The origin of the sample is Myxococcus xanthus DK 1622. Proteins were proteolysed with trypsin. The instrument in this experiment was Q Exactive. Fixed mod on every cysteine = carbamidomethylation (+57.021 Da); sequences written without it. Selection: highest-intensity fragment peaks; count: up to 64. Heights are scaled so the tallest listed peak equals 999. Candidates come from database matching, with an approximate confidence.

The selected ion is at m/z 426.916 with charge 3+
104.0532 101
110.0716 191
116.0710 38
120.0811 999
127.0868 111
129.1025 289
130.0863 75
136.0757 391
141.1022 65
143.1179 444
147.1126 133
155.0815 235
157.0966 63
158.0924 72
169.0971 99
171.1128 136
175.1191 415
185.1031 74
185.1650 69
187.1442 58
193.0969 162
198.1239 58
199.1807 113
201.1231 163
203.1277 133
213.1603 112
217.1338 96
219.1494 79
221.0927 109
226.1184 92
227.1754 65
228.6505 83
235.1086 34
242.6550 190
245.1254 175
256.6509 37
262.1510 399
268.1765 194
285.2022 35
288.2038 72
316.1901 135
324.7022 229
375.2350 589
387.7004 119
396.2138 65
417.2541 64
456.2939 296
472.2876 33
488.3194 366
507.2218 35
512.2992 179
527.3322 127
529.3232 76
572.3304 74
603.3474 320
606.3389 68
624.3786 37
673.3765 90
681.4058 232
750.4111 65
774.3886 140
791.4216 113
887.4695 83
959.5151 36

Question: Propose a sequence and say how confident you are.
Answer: KRPFFDLLSR
How sure: 0.99

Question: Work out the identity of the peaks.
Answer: 120.0811: immonium F; 375.2350: y3; 175.1191: y1; 262.1510: y2; 488.3194: y4; 603.3474: y5; 268.1765: b2-17; 512.2992: b4-17; 245.1254: y2-17; 201.1231: int LS; 774.3886: b6-17; 387.7004: b6-17^2; 791.4216: b6; 199.1807: int LL-28; 887.4695: b7-17; 529.3232: b4; 158.0924: y1-17; 750.4111: y6; 396.2138: b6^2; 227.1754: int LL; 256.6509: b4-17^2; 507.2218: int PFFD; 285.2022: b2

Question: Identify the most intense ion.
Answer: At m/z 120.0811: immonium F, corresponding to the immonium ion of phenylalanine.